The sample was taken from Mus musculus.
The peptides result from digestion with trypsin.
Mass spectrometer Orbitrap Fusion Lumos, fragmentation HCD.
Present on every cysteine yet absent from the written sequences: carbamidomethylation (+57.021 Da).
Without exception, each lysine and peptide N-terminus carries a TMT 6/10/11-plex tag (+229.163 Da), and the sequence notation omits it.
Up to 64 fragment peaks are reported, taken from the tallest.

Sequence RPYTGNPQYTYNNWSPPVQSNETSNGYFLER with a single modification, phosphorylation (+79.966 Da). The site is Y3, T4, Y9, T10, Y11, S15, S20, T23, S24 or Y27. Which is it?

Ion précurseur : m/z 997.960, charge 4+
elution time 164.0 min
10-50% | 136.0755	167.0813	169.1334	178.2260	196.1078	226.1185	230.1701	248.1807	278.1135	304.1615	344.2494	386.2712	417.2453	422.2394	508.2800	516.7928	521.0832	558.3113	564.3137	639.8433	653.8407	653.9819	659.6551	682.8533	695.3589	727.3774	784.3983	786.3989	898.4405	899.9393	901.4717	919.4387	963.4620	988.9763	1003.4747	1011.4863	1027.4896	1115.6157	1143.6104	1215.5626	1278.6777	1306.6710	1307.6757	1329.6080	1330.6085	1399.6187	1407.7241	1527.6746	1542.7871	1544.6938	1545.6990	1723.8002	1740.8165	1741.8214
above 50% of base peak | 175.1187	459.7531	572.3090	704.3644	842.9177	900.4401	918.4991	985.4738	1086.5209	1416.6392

The site that agrees with b12++ at 842.9177 and b13++ at 899.9393 is S15 and not Y11. b10++ at 704.3644, b12++ at 842.9177 and b13++ at 899.9393: consistent with S15, not with T10. Checked against y16++ at 919.4387, y12 at 1416.6392 and y15 at 1740.8165: S15 fits, no fit for S20. Site = S15; peptide = RPYTGNPQYTYNNWS[+79.9663]PPVQSNETSNGYFLER.

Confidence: 0.99
Matched peaks: y1 at 175.12, y2 at 304.16, y3 at 417.25, y4 at 564.31, y5 at 727.38, y6 at 784.40, y7 at 898.44, y8 at 985.47, y9 at 1086.52, y10 at 1215.56, y11 at 1329.61, y12 at 1416.64, y13 at 1544.69, y15 at 1740.82, y16++ at 919.44, b1 at 386.27, b6 at 918.50, b6++ at 459.75, b7++ at 508.28, b8 at 1143.61, b8++ at 572.31, b9 at 1306.67, b9++ at 653.84, b10 at 1407.72, b10++ at 704.36, b12++ at 842.92, b13++ at 899.94, b20++ at 1330.61, y12-NH3 at 1399.62, y13-NH3 at 1527.67, y15-NH3 at 1723.80, b6-NH3 at 901.47, b10-H2O++ at 695.36, b15-H3PO4++ at 1027.49, a8 at 1115.62, a9 at 1278.68, internal-PQ at 226.12, internal-YN at 278.11, internal-PPVQ at 422.24, immonium Y at 136.08, tag ion at 230.17, b13++ isotope at 900.44, b9 isotope at 1307.68, y13 isotope at 1545.70, y15 isotope at 1741.82